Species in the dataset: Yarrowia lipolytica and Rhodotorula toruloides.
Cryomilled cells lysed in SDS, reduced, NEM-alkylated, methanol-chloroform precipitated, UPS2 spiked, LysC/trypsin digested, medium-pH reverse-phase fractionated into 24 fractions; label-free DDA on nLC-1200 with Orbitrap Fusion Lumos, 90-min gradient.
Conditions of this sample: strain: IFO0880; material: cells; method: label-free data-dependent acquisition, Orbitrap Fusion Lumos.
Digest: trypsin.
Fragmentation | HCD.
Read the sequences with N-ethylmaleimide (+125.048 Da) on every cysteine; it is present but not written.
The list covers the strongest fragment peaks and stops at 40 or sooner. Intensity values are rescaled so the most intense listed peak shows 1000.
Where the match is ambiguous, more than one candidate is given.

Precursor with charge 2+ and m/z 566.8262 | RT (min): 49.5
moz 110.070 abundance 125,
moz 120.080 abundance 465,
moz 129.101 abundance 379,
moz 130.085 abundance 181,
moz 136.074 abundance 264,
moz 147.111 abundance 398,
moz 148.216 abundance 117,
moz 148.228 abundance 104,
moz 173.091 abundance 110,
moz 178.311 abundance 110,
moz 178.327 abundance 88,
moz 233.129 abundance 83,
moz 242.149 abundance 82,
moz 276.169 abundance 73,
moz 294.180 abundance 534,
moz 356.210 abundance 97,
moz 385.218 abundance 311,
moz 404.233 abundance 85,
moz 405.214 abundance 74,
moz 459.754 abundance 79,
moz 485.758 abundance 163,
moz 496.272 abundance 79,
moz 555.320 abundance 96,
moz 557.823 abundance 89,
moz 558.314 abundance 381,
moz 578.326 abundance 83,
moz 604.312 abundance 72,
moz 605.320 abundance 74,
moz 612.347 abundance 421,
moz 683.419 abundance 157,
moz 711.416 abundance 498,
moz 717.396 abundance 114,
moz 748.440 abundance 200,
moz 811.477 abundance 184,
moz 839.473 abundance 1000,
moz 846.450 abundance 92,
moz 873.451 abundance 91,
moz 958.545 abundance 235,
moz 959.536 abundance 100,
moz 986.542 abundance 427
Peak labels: 147.11 is y1 | 294.18 is y2 | 578.33 is y5 | 748.44 is y7 | 385.22 is b3 | 555.32 is b5 | 612.35 is b6 | 711.42 is b7 | 356.21 is b7²⁺ | 839.47 is b8 | 986.54 is b9 | 129.10 is y1-H2O | 130.09 is y1-NH3 | 276.17 is y2-H2O | 405.21 is y3-NH3 | 846.45 is y8-NH3 | 958.55 is y9-H2O | 959.54 is y9-NH3 | 683.42 is a7 | 811.48 is a8 | 557.82 is precursor-H2O²⁺ | 558.31 is precursor-NH3²⁺ | 120.08 is immonium F
Proposed sequence: RLDGLGVQFK, 0.99
Elemental formula: C51H85N15O14
Calculated monoisotopic mass: 1131.6400 Da
Precursor error: -1.9 ppm
Cleavages seen: 6 of 9
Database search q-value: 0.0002
Order not fixed by the main ion series: R1-D3, G4-L5